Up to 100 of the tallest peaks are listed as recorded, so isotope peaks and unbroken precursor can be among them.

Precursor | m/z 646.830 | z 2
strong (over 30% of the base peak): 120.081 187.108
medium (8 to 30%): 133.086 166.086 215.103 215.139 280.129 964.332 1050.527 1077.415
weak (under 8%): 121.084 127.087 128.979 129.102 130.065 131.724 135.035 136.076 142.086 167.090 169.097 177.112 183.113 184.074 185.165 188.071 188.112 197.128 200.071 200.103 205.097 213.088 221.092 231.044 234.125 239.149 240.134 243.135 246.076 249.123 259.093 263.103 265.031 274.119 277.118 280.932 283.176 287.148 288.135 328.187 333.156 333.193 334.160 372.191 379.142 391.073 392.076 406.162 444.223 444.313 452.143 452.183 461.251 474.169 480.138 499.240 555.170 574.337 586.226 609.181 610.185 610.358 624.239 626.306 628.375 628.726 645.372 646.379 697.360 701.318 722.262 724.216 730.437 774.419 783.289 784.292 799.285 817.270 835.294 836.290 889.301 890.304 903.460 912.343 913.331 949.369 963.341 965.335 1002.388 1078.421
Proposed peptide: ELFEEALQKW 99%
PTMs: none; Molecular formula: C61H89N13O18; Intensity explained: 19%; Cleavages seen: 7 of 9; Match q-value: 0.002; Source protein: Mitoguardin 2 (MIGA2, Q7L4E1); Location: 182-191; Order not shown by the fragments: E1-L2, E5-A6
Interpreted peaks:
120.08,Imm-F
121.08,Imm-F iso1
205.10,y1
215.14,a2
243.14,b2
333.19,y2
372.19,b3-H2O
444.22,y3-NH3
461.25,y3
574.34,y4
701.32,b6-H2O
774.42,y6
903.46,y7
1050.53,y8

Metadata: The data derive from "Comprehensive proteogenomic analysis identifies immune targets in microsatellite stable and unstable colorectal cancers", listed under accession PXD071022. Sample: Homo sapiens. Recorded for this sample: material: primary tumor tissue (large intestine); clinical group: colorectal adenocarcinoma; extract: HLA class I peptides (W6/32 immunoprecipitation). Proteolytic digestion was not part of the sample preparation. The instrument was Orbitrap Ascend.